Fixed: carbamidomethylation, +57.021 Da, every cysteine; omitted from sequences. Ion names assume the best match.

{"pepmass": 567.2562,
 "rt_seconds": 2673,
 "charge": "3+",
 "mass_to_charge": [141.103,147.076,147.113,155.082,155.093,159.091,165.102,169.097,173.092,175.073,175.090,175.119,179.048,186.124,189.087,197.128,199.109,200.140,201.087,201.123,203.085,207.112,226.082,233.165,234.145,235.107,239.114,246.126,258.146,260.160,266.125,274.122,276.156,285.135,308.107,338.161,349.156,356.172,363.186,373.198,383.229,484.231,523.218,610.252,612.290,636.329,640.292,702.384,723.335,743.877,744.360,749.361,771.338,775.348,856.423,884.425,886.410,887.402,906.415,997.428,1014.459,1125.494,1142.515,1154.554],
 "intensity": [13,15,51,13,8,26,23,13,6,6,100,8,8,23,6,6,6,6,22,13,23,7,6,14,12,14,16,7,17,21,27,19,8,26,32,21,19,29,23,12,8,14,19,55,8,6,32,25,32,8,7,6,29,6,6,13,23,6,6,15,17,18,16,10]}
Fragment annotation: y1 (147.113), y2 (276.156), y3 (363.186), y4 (523.218), y5 (610.252), y6 (723.335), y8 (1014.459), y9 (1142.515), y10++ (640.292), b2 (203.085), b3 (274.122), y2-H2O (258.146), y3-H2O++ (173.092), y8-NH3 (997.428), y9-NH3 (1125.494), a2 (175.090), a3 (246.126), int LS (201.123), int HQ (266.125), int FH (285.135), int AFH (356.172), int AFHQ (484.231)
Peptide: AMAFHQQYLSCSEK
Posterior probability: 0.99
PTMs: only the fixed ones | Formula: C73H110N20O23S2 | Theoretical neutral mass: 1698.7494 Da | Error: -1.6 ppm | Bonds covered: 11 of 13 | Protein match: Serpin B7 (SERPINB11, F6YAV2) | Location: 155-168 | Neutral mass: 1698.747 Da

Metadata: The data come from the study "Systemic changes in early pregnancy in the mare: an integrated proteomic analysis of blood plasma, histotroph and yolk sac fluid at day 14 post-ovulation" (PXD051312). Source species: Equus caballus. The proteins were cleaved with trypsin. Frag. method: HCD.